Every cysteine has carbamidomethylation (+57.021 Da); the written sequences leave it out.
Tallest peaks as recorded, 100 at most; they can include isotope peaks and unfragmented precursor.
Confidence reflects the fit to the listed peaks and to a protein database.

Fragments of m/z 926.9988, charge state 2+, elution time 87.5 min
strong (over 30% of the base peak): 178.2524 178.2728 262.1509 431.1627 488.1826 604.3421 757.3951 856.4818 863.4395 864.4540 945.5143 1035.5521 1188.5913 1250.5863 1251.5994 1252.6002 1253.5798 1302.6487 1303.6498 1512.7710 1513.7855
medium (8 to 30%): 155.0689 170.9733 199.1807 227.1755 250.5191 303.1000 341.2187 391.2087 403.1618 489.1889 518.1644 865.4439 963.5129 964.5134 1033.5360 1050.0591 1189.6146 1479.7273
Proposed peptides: {"ILNPLNGWEQLAELSR": 0.90}
Modifications: none
Elemental formula: C83H133N23O25
Monoisotopic mass: 1851.9843 Da
Error: -0.7 ppm
Share of listed intensity explained: 25%
Bonds covered: 6 of 15
Source protein: Napsin-A (Napsa, O09043)
Taxon: Mus musculus
Observed mass: 1851.983 Da
Order not fixed by the main ion series: P4-L5, G7-W8, E9-L14, S15-R16
Labelled peaks: a(2) (199.18), b(2) (227.18), y(2) (262.15), b(3) (341.22), y(8) (945.51), y(10) (1188.59), y(11) (1302.65), y(11) isotope (1303.65), y(13) (1512.77), y(13) isotope (1513.79)

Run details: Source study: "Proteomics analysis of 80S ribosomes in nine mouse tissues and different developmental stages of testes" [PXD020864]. The biological material was derived from Mus musculus. Sample details: material: kidney; time: adult; extract: 80S ribosome (monosome) proteins. Peptides were produced with trypsin as the protease. Setup: Orbitrap Fusion Lumos, HCD.